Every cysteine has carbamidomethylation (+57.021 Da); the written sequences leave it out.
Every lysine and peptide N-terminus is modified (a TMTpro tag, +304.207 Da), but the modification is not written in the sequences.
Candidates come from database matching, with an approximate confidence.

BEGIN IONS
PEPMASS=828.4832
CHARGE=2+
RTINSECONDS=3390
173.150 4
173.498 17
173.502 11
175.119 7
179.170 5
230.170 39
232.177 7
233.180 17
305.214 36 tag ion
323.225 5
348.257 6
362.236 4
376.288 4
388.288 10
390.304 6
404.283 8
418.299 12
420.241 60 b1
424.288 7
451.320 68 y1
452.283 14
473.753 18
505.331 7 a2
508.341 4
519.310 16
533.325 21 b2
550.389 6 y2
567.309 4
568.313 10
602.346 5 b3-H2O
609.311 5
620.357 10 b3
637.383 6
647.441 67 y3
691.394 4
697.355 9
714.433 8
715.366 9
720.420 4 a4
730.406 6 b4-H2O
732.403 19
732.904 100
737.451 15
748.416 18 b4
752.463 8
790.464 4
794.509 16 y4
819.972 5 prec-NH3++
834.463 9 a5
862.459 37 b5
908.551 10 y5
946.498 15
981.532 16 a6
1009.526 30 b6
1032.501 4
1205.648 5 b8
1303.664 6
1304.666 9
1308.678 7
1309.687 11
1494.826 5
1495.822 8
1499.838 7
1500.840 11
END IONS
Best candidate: DISQNFPVK
Estimated confidence: 99%
Elemental formula: C63[13C]14H124N14[15N]4O21 | Precursor mass error: -1.3 ppm | Explained intensity: 46% | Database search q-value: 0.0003 | Organism: Rattus norvegicus | Precursor neutral mass: 1654.952 Da | Order not shown by the fragments: none

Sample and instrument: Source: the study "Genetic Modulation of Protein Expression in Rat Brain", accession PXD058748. The sample material stems from Rattus norvegicus. The sample: material: whole brain. The protease used was trypsin. Spectra from Orbitrap Fusion, fragmentation method HCD.